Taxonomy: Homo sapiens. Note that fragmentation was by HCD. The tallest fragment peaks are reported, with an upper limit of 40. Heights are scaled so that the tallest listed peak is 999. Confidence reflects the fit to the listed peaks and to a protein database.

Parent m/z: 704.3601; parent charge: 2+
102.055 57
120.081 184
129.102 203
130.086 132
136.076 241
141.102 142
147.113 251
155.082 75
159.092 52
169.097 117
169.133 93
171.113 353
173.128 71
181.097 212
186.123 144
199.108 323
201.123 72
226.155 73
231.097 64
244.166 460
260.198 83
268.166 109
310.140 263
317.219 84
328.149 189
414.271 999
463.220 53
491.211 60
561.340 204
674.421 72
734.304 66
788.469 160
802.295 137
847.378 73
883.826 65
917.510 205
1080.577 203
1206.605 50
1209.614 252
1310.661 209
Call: PTEYENLFPGLK
Reliability: 99%
Modifications: none | Chemical formula: C66H98N14O20 | Calculated mass: 1406.7082 Da | Precursor error: -1.8 ppm | Share of listed intensity explained: 78% | Backbone bonds with an ion: 11 of 11 | Protein match: Coatomer subunit beta' (COPB2, P35606) | Position in protein: 791-802 | Organism: Homo sapiens | Residues whose order the peaks leave open: none
Interpreted peaks: 147.113 [y1]; 260.198 [y2]; 317.219 [y3]; 414.271 [y4]; 561.340 [y5]; 674.421 [y6]; 788.469 [y7]; 917.510 [y8]; 1080.577 [y9]; 1209.614 [y10]; 1310.661 [y11]; 199.108 [b2]; 328.149 [b3]; 491.211 [b4]; 734.304 [b6]; 847.378 [b7]; 129.102 [y1-H2O]; 130.086 [y1-NH3]; 181.097 [b2-H2O]; 310.140 [b3-H2O]; 171.113 [a2]; 463.220 [a4]; 155.082 [internal PG]; 231.097 [internal TE]; 268.166 [internal PGL]; 102.055 [Imm-E]; 120.081 [Imm-F]; 136.076 [Imm-Y]